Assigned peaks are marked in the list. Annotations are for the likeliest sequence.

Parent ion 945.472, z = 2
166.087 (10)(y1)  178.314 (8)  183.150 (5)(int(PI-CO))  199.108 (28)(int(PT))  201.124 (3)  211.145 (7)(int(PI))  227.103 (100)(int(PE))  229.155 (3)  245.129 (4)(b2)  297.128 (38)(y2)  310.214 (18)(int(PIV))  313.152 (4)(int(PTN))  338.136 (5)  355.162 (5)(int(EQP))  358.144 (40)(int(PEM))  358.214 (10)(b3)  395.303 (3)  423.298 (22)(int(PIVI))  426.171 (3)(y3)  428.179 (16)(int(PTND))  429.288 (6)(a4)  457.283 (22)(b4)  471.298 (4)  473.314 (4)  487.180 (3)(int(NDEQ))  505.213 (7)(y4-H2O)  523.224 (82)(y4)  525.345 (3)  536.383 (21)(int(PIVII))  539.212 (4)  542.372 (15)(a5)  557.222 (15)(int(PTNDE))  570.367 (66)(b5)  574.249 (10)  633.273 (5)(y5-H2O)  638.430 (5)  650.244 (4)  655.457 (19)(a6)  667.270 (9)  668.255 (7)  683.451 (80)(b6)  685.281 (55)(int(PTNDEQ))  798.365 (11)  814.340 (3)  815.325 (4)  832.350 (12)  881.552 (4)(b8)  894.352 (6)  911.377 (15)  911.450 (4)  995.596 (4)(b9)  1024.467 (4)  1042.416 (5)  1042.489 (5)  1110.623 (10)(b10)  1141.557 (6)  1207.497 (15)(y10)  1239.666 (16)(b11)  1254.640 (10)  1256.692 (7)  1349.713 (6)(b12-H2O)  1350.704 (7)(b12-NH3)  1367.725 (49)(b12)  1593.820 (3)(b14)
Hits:
- FPIVIIPTNDEQPEMF	high
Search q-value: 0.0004 | Protein match: FRAS1-related extracellular matrix protein 2 (FREM2, Q5SZK8) | Residues: 1179-1194 | Neutral mass: 1888.929 Da

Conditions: The sample is from Homo sapiens. Protein cleavage by chymotrypsin. Fragmented by HCD.